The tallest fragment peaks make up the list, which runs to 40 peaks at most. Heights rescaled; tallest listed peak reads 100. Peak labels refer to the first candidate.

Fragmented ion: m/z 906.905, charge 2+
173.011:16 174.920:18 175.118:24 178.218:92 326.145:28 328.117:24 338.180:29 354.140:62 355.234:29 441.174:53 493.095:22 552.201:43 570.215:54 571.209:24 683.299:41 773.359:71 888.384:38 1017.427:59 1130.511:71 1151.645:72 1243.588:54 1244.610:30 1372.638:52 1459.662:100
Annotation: y(1) 175.118; a(3) 326.145; b(3) 354.140; b(4) 441.174; b(5)-H2O 552.201; b(5) 570.215; b(6) 683.299; y(6) 773.359; y(7) 888.384; y(8) 1017.427; y(9) 1130.511; y(10) 1243.588; y(11) 1372.638; y(12) 1459.662
Interpretation: [Formyl]-STHSELLEDYYQSGR
Conf.: favoured
Alternatives: S[Formyl]THSELLEDYYQSGR (outside chance)
The site of the modification is ambiguous.
Protein's organism: Homo sapiens
Measured neutral mass: 1811.795 Da

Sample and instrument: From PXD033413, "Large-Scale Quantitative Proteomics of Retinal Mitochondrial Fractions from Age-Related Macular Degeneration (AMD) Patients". The sample under study is from Homo sapiens. Sample details: material: retinal pigment epithelium, organelle-enriched fraction; clinical group: no AMD (Minnesota Grading System stage 1). The proteins underwent trypsin digestion. Data acquired on Orbitrap Fusion Lumos.